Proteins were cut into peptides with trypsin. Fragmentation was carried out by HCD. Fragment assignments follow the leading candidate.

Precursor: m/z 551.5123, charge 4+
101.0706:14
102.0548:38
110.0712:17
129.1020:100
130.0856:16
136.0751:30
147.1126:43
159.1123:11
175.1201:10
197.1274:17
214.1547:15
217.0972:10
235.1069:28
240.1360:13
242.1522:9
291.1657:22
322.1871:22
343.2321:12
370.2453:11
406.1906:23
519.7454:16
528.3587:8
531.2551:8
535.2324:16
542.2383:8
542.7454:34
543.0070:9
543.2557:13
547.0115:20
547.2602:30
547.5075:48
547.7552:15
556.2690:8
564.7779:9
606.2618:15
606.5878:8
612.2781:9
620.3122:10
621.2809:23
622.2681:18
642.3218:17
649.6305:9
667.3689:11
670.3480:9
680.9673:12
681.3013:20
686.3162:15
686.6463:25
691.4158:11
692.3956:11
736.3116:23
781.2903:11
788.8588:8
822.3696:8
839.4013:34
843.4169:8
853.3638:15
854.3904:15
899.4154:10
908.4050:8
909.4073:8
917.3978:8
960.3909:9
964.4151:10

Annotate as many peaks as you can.
147.1126 → y1 +K
291.1657 → y3 +GS
406.1906 → y4 +N(deam)
535.2324 → y5 +E
622.2681 → y6 +S
736.3116 → y7 +N
964.4151 → y9 +VE
612.2781 → y11^2 +MK
788.8588 → y14^2 +SEH
853.3638 → y15^2 +E
917.3978 → y16^2 +Q
649.6305 → y17^3 +I
370.2453 → b3 +KQI
843.4169 → b7
556.2690 → b9^2 +HM
620.3122 → b10^2 +K
899.4154 → b15^2
686.3162 → b18^3 +N(deam)GS
129.1020 → y1-18
130.0856 → y1-17
908.4050 → y16-18^2
240.1360 → b2-17
547.7552 → b9-17^2
547.0115 → p-18^4
547.2602 → p-17^4
101.0706 → immonium Q
102.0548 → immonium E
110.0712 → immonium H
547.5075 → p-17^4 iso1
686.6463 → b18^3 iso1

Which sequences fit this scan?
KQIQESEHMKVENSEN(deam)GSK
ID confidence: 0.99